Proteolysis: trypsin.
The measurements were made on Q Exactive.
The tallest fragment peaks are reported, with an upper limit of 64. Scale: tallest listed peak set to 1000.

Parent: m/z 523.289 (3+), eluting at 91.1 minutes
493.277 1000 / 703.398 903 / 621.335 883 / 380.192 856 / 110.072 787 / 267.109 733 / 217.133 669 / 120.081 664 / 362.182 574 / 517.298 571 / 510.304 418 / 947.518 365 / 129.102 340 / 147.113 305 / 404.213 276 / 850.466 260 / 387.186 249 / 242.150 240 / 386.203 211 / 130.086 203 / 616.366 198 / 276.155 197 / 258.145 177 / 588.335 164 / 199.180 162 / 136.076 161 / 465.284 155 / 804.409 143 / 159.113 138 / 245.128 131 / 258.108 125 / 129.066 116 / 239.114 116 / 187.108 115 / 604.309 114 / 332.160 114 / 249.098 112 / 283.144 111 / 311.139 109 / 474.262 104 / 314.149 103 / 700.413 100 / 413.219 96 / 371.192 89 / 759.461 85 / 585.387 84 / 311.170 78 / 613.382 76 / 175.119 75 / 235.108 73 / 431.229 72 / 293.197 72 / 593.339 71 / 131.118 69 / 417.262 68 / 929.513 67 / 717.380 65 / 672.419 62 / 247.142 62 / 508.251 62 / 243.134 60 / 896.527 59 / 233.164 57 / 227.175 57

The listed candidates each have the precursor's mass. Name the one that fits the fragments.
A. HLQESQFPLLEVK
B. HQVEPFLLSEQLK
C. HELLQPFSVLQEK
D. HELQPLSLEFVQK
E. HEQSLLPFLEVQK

C, sequence HELLQPFSVLQEK.

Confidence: 99%
Explained peaks: 147.113: y1+, 276.155: y2+, 404.213: y3+, 517.298: y4+, 616.366: y5+, 703.398: y6+, 850.466: y7+, 947.518: y8+, 474.262: y8++, 267.109: b2+, 380.192: b3+, 493.277: b4+, 247.142: b4++, 621.335: b5+, 311.170: b5++, 129.102: y1-H2O+, 130.086: y1-NH3+, 258.145: y2-H2O+, 386.203: y3-H2O+, 387.186: y3-NH3+, 929.513: y8-H2O+, 249.098: b2-H2O+, 362.182: b3-H2O+, 604.309: b5-NH3+, 239.114: a2+, 465.284: a4+, 593.339: a5+, 159.113: internal-SV-CO, 187.108: internal-SV, 199.180: internal-LL-CO, 217.133: internal-PF-CO, 227.175: internal-LL, 235.108: internal-FS, 242.150: internal-LQ, 243.134: internal-EL, 245.128: internal-PF, 258.108: internal-QE, 314.149: internal-PFS-H2O, 332.160: internal-PFS, 371.192: internal-LQE, 431.229: internal-PFSV, 110.072: imm(H), 120.081: imm(F)
Likely also present: LFRPVSPEGNVHTLGDLLK (4+), giving 417.262: b3+, 613.382: b5+, 700.413: b6+, 759.461: y7+